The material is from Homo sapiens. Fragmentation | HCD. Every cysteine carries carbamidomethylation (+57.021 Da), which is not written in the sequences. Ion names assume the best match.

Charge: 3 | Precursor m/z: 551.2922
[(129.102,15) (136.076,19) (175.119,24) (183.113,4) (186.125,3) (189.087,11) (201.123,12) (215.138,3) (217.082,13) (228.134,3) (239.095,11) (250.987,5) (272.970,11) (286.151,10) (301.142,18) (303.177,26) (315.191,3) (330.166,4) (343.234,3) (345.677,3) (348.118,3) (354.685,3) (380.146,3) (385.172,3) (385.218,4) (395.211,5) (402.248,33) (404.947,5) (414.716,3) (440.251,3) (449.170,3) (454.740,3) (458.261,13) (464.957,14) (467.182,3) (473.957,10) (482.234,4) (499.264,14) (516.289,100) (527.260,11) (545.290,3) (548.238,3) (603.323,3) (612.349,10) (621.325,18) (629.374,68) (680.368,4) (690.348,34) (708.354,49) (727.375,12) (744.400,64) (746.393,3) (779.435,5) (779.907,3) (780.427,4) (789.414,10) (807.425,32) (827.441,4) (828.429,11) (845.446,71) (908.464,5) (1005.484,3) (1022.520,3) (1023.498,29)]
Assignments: y4 516.289 | y7 845.446 | y5 629.374 | y6 744.400 | b6 708.354 | b6-H2O 690.348 | y3 402.248 | b7 807.425 | b9 1023.498 | y2 303.177 | y1 175.119 | imm(Y) 136.076 | b5 621.325 | y4-NH3 499.264 | TN[+0.9840] internal 217.082 | b4 458.261 | y6-NH3 727.375 | VT internal 201.123 | TN[+0.9840]-CO internal 189.087 | y7-NH3 828.429 | b7-H2O 789.414 | y2-NH3 286.151 | y5-NH3 612.349 | a7 779.435 | b7-H2O^2+ 395.211 | VT-H2O internal 183.113 | y7-H2O 827.441 | y3-NH3 385.218 | LTN[+0.9840] internal 330.166 | b9-H2O 1005.484 | LN internal 228.134 | b4-H2O 440.251 | parent-H2O^3+ 545.290 | b6-H2O^2+ 345.677 | b3 343.234 | LT internal 215.138 | y7-NH3^2+ 414.716 | b8^2+ 454.740 | y5^2+ 315.191 | b6^2+ 354.685 | TN[+0.9840]Y internal 380.146
Match: KLTN[+0.9840]YSVTDLNVQR
Conf.: firm
Modified residues: deamidation on N4 | Calculated monoisotopic mass: 1650.8577 Da | Precursor mass error: -1.8 ppm | Protein: Interferon gamma (IFNG, P01579) | Protein positions: 117-130 | Precursor neutral mass: 1650.855 Da